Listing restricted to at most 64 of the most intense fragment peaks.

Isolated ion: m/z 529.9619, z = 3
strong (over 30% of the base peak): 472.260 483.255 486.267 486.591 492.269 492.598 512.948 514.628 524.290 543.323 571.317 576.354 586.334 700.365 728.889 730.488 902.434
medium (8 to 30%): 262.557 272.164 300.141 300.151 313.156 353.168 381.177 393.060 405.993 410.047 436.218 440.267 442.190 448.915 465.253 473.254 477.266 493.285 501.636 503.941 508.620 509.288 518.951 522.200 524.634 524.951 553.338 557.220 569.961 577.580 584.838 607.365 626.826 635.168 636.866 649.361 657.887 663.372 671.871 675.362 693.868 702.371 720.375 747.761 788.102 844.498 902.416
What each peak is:
- y9(2+), 509.288
- b4, 472.260
- b5 +V, 571.317
- b6 +E, 700.365
- b8 +SD, 902.416
- b12(2+), 671.871
- b13(2+) +N, 728.889
- y3-NH3, 300.151
- b13-NH3(2+), 720.375
- a5, 543.323
- prec-NH3(3+), 524.290
Ranking:
  SDRIVESDKLKANL: probable
Monoisotopic mass: 1586.8628 Da
Explained intensity: 22%
Bonds covered: 6 of 13
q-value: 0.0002
Source protein: Alpha-methylacyl-CoA racemase (Amacr, O09174)

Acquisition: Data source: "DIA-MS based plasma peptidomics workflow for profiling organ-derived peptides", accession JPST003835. Species: Mus musculus. Sample details: material: kidney; extract: endogenous peptide extract. There was no protease digestion in this experiment. The mass spectrometer used for acquisition was timsTOF HT.